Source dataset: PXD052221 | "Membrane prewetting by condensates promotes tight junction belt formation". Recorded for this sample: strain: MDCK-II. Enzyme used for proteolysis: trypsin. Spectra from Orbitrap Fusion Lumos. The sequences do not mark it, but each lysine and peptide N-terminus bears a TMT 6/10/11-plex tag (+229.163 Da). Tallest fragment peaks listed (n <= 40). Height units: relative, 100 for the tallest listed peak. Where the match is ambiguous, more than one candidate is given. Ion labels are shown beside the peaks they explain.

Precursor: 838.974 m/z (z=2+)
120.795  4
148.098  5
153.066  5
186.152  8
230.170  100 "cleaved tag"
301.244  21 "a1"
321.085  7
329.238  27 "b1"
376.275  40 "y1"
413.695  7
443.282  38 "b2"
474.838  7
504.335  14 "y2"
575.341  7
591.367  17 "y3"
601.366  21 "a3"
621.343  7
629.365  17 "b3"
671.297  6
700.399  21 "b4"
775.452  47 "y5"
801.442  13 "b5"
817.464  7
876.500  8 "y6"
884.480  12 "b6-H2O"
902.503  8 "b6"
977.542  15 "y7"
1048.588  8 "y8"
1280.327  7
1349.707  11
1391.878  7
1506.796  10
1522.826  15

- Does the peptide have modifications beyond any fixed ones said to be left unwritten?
  No reportable modification.

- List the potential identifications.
  1. VNWATTPSSQK (near certain, 99%)

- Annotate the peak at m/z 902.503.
  Ion b6 is the peak at m/z 902.503: the first 6 residues (VNWATT), charge 1+.

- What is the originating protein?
  Cytotoxic granule associated RNA binding protein TIA1 (A0A8C0RQ80), residues 87 to 97; number of other genes with the same peptide: 3.